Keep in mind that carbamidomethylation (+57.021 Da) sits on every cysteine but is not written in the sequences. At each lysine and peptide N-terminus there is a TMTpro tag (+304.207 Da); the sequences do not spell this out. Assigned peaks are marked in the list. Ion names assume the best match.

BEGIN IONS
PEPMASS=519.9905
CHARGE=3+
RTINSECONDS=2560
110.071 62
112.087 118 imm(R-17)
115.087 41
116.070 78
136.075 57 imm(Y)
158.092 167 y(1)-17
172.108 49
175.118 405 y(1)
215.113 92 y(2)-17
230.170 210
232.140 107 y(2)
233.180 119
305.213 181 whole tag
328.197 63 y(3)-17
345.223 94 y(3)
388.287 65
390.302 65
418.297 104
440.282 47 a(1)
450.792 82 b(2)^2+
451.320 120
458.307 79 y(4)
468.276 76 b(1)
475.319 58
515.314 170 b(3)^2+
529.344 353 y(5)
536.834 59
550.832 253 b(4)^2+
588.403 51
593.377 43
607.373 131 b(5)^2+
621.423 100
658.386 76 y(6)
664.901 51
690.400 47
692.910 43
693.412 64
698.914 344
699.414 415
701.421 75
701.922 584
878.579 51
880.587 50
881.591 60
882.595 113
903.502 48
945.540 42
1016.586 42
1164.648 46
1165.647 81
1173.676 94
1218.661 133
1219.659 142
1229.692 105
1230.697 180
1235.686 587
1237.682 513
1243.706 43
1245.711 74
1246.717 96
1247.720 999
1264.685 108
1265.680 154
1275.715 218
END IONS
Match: YKEALLGR
Conf.: confident, 99%
Bonds covered: 7 of 7; Protein match: Rho GDP-dissociation inhibitor 1 (ARHGDIA, P52565); Position in protein: 51-58; Observed mass: 1556.950 Da; Residues whose order the peaks leave open: none

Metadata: The sample derives from Homo sapiens. Sample details: strain: PC3; fraction: 18. Enzyme used for proteolysis: trypsin. Peptides were fragmented with HCD and the spectra were recorded on Q Exactive.